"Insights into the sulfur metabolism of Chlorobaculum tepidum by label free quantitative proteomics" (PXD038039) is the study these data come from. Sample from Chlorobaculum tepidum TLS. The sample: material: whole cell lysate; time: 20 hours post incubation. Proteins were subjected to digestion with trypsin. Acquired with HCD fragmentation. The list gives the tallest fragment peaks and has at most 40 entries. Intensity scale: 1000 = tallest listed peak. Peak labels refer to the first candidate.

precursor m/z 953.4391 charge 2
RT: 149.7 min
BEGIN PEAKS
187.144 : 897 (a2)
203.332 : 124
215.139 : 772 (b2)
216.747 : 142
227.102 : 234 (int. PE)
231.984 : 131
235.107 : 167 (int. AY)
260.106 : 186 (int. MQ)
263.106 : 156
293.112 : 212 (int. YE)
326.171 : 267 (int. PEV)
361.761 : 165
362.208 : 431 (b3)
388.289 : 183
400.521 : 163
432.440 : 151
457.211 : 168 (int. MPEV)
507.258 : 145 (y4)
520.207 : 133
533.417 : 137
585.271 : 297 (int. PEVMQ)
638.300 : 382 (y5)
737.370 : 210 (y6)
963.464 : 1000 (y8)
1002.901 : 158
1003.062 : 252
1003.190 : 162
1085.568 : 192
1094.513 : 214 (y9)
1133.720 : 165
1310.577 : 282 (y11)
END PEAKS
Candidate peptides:
1. TIFAYESMPEVMQMTK (prob. 0.99)
Modified residues: none
Chemical formula: C84H132N18O26S3
Monoisotopic mass: 1904.8722 Da
Intensity explained: 71%
Neutral mass: 1904.864 Da
Stretches of unproven order: T1-I2, A4-Y5, E6-S7, P9-E10, Q13-K16